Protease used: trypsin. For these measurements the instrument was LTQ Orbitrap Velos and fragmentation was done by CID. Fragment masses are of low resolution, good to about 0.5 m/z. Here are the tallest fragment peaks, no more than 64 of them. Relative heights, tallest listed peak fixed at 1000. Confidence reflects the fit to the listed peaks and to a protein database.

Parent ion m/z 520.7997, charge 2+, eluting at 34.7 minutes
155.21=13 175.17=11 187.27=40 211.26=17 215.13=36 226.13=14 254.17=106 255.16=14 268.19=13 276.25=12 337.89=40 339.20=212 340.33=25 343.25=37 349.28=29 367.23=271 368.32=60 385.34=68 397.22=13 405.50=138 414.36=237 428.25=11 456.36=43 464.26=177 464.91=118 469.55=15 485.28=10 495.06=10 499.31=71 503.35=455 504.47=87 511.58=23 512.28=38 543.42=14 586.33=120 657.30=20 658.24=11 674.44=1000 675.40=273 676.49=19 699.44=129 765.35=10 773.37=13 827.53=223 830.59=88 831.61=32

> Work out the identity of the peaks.
674.44 y6
675.40 y6 13C
367.23 b4
339.20 a4
464.26 b5
830.59 y8
368.32 b4 13C
337.89 y6²⁺
831.61 y8 13C
349.28 b4-H2O
657.30 y6-NH3
658.24 y6-NH3 13C

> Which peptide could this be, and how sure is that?
- LPGVPMAVTR - 0.99

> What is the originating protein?
Lysine-specific metallo-endopeptidase domain-containing protein (HYQ45_008781, A0A8I3AQJ8), residues 192 to 201; number of other genes with the same peptide: 1.